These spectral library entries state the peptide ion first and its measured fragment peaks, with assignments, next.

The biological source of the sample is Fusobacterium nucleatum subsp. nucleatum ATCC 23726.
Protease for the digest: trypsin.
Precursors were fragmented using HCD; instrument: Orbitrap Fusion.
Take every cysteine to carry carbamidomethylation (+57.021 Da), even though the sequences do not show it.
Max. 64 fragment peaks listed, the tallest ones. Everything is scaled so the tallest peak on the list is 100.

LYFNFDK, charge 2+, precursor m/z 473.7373
ion 104.05: 2, ion 110.07: 21, ion 120.08: 39 imm F, ion 129.10: 17 y1-H2O, ion 130.09: 9 y1-NH3,
ion 136.08: 100 imm Y, ion 147.11: 21 y1, ion 157.13: 2, ion 158.09: 2, ion 169.13: 6,
ion 173.45: 4, ion 173.46: 2, ion 175.12: 5, ion 185.17: 3, ion 195.09: 3,
ion 197.13: 6, ion 199.18: 11, ion 201.12: 4, ion 213.16: 2, ion 217.10: 6,
ion 226.12: 4, ion 227.18: 3, ion 229.12: 2, ion 233.17: 3, ion 234.12: 10 int(FN-CO),
ion 235.11: 3 int(FD-CO), ion 244.13: 5 y2-H2O, ion 245.09: 9, ion 249.16: 42 a2, ion 257.14: 2,
ion 260.20: 2, ion 262.12: 36 int(FN), ion 262.14: 22 y2, ion 262.15: 18, ion 263.10: 4 int(FD),
ion 277.16: 4 b2, ion 278.15: 6, ion 283.14: 12 int(YF-CO), ion 285.14: 4, ion 311.14: 8 int(YF),
ion 360.12: 2, ion 364.17: 6, ion 377.15: 6 int(NFD), ion 377.18: 3, ion 388.21: 2,
ion 391.20: 3 y3-H2O, ion 406.21: 6, ion 409.21: 25 y3, ion 420.21: 8, ion 425.18: 8 int(YFN),
ion 467.72: 2, ion 489.20: 2, ion 493.74: 2, ion 506.23: 8 y4-NH3, ion 523.25: 16 y4,
ion 524.22: 3 int(FNFD), ion 638.35: 2, ion 653.30: 2 y5-NH3, ion 670.32: 24 y5, ion 686.35: 2,
ion 702.34: 6, ion 797.38: 7, ion 833.39: 8 y6, ion 839.40: 2
Confidence in the match: near certain, 99%

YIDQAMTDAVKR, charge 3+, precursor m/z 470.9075
ion 127.09: 4, ion 129.10: 26, ion 130.09: 4, ion 133.06: 18, ion 136.08: 100 imm Y,
ion 147.04: 3, ion 147.11: 8, ion 155.08: 3, ion 173.06: 4, ion 173.13: 11,
ion 173.45: 5, ion 174.06: 4, ion 175.09: 4 int(AM-CO), ion 175.12: 33 y1, ion 183.11: 6,
ion 183.15: 4, ion 191.12: 6, ion 201.07: 5, ion 201.12: 9, ion 203.09: 3 int(AM),
ion 209.06: 3, ion 211.14: 4, ion 219.08: 5, ion 226.08: 5, ion 227.07: 8,
ion 230.08: 7, ion 235.12: 7, ion 244.09: 33 int(DQ), ion 244.17: 6, ion 247.08: 4,
ion 249.16: 44 a2, ion 251.10: 4, ion 258.15: 4, ion 260.20: 5, ion 270.11: 3 int(TDA-H2O),
ion 276.17: 3, ion 277.16: 5 b2, ion 286.19: 6 y2-NH3, ion 288.12: 3 int(TDA), ion 297.16: 5,
ion 298.10: 6, ion 301.15: 3, ion 303.21: 7 y2, ion 315.13: 16 int(DQA), ion 402.28: 5 y3,
ion 412.18: 4, ion 473.32: 29 y4, ion 493.25: 7, ion 501.27: 5 y9-H2O(2+), ion 501.76: 3 y9-NH3(2+),
ion 510.28: 32, ion 519.33: 4, ion 588.35: 17 y5, ion 620.33: 4, ion 621.31: 3,
ion 626.30: 5, ion 638.34: 8, ion 659.39: 4, ion 689.40: 37 y6, ion 751.42: 22,
ion 820.44: 27 y7, ion 850.49: 8, ion 891.47: 27 y8, ion 951.54: 12
Confidence in the match: near certain, 99%

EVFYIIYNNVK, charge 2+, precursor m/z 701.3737
ion 129.10: 26 y1-H2O, ion 130.09: 12 y1-NH3, ion 136.08: 85 imm Y, ion 147.11: 25 y1, ion 155.08: 10,
ion 159.09: 15, ion 169.13: 8, ion 173.13: 8, ion 173.45: 30, ion 173.46: 20,
ion 175.12: 6, ion 183.11: 24, ion 185.17: 17, ion 197.13: 9, ion 199.18: 12 int(II-CO),
ion 200.14: 8, ion 201.12: 100 a2, ion 211.11: 12 b2-H2O, ion 213.16: 16, ion 218.15: 9,
ion 226.12: 15, ion 227.18: 9 int(II), ion 229.09: 12 int(NN), ion 229.12: 57 b2, ion 246.18: 9 y2,
ion 249.16: 27 int(YI-CO), ion 275.17: 6, ion 277.16: 19 int(YI), ion 278.11: 14 int(YN), ion 283.14: 40 int(FY-CO),
ion 309.12: 13, ion 311.14: 35 int(FY), ion 314.21: 7, ion 327.13: 11, ion 328.16: 9 int(NNV),
ion 343.20: 10 y3-NH3, ion 358.18: 19 b3-H2O, ion 360.22: 15 y3, ion 374.24: 7, ion 376.19: 19 b3,
ion 380.19: 6, ion 381.21: 8, ion 390.24: 6 int(YII), ion 391.20: 6 int(IYN), ion 392.16: 15 int(YNN),
ion 424.22: 12 int(FYI), ion 457.24: 12 y4-NH3, ion 474.27: 19 y4, ion 491.22: 10 int(YNNV), ion 505.24: 9 int(IYNN),
ion 559.29: 8, ion 577.33: 14, ion 589.27: 13, ion 604.31: 8, ion 620.30: 7 y5-NH3,
ion 637.33: 48 y5, ion 750.41: 43 y6, ion 815.44: 12, ion 863.50: 25 y7, ion 924.45: 6,
ion 925.45: 7, ion 1017.54: 9, ion 1026.56: 14 y8, ion 1040.54: 17
Confidence in the match: near certain, 99%

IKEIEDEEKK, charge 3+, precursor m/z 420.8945
ion 127.09: 9, ion 129.07: 5, ion 129.10: 100 y1-H2O, ion 130.09: 14 y1-NH3, ion 136.08: 3,
ion 143.12: 4, ion 147.11: 21 y1, ion 155.08: 3, ion 171.08: 5, ion 173.45: 9,
ion 173.46: 4, ion 191.09: 11, ion 195.11: 4, ion 197.13: 12, ion 215.14: 19,
ion 219.08: 5, ion 222.12: 3, ion 228.66: 3, ion 230.15: 6, ion 234.15: 7 b4-NH3(2+),
ion 240.13: 20, ion 241.08: 3, ion 241.12: 3, ion 242.19: 3 b2, ion 243.13: 4,
ion 245.08: 8, ion 249.09: 3, ion 257.20: 4 y2-H2O, ion 258.15: 9 y4-H2O(2+), ion 270.11: 5,
ion 275.21: 10 y2, ion 286.14: 3, ion 294.15: 7, ion 310.14: 4, ion 317.18: 5,
ion 331.20: 6, ion 334.11: 4, ion 356.11: 3 int(EDE-H2O), ion 357.20: 9, ion 371.23: 6 b3,
ion 374.12: 5 int(EDE), ion 381.18: 7, ion 386.24: 6 y3-H2O, ion 389.19: 3, ion 395.20: 10,
ion 404.25: 4 y3, ion 411.19: 4, ion 428.21: 5, ion 444.28: 4, ion 446.23: 4,
ion 492.21: 4, ion 510.22: 3, ion 515.28: 6 y4-H2O, ion 533.29: 4 y4, ion 559.31: 8,
ion 623.31: 4, ion 630.35: 3, ion 640.33: 9, ion 648.32: 7 y5, ion 680.33: 4,
ion 704.33: 4, ion 759.35: 4 y6-H2O, ion 777.36: 8 y6, ion 890.45: 3 y7
Confidence in the match: near certain, 99%

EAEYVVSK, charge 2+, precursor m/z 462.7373
ion 101.07: 11, ion 102.06: 34 a1, ion 110.07: 15, ion 120.08: 25, ion 129.07: 6,
ion 129.10: 100 y1-H2O, ion 130.05: 7, ion 130.09: 35 y1-NH3, ion 131.12: 6, ion 133.06: 7,
ion 136.08: 99 imm Y, ion 145.06: 16, ion 147.11: 64 y1, ion 155.08: 54, ion 157.13: 7,
ion 169.13: 6, ion 171.08: 6, ion 171.15: 28 int(VV-CO), ion 173.09: 26 a2, ion 173.13: 62,
ion 175.12: 14, ion 183.08: 26 b2-H2O, ion 183.11: 7, ion 186.12: 6, ion 187.11: 8 int(VS),
ion 197.13: 8, ion 199.14: 8 int(VV), ion 200.14: 10, ion 201.09: 10 b2, ion 201.12: 14,
ion 204.13: 25, ion 216.10: 15, ion 216.13: 19 y2-H2O, ion 234.15: 91 y2, ion 235.15: 20 int(YV-CO),
ion 240.10: 7, ion 242.15: 6, ion 247.11: 20, ion 262.14: 24, ion 263.14: 17 int(YV),
ion 265.12: 15 int(EY-CO), ion 293.11: 25 int(EY), ion 312.12: 13 b3-H2O, ion 319.16: 14, ion 333.21: 52 y3,
ion 361.21: 8, ion 374.17: 10 int(EYV-H2O), ion 391.20: 8, ion 392.18: 8 int(EYV), ion 409.21: 8,
ion 429.18: 8, ion 432.28: 24 y4, ion 456.22: 10, ion 466.23: 14, ion 480.25: 10,
ion 557.33: 11, ion 594.33: 14, ion 595.27: 7, ion 595.34: 15 y5, ion 667.38: 6,
ion 668.36: 6, ion 706.38: 10 y6-H2O, ion 724.39: 8 y6, ion 913.42: 6
Confidence in the match: near certain, 99%